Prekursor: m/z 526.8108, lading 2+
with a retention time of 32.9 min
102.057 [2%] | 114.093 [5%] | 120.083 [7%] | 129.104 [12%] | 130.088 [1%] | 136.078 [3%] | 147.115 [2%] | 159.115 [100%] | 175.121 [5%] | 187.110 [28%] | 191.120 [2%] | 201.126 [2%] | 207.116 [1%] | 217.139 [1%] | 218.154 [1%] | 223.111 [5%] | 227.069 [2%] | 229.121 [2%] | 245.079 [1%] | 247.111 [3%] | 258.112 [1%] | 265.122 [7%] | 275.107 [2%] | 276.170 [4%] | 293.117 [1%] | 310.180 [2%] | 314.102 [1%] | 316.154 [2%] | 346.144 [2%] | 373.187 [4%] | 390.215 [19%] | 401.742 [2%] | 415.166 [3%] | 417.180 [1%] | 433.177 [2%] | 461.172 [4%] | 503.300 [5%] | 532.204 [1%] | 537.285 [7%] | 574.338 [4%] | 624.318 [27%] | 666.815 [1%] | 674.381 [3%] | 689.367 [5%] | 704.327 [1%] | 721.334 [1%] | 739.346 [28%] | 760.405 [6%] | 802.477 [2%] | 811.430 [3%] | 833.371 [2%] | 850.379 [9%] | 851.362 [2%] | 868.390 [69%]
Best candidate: LKATLTDYK (confidence 90%)
Modifications: none | Bond coverage: 3 of 8 | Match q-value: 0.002 | Measured neutral mass: 1051.607 Da
Explained peaks: 130.09 = y1-NH3 | 136.08 = imm(Y) | 147.12 = y1 | 310.18 = y2 | 811.43 = y7

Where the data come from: Sample conditions: material: bacterial cells; medium: meat simulation medium; time: exponential growth phase. Digestion enzyme: trypsin. For these measurements the instrument was Q Exactive HF-X and fragmentation was done by HCD.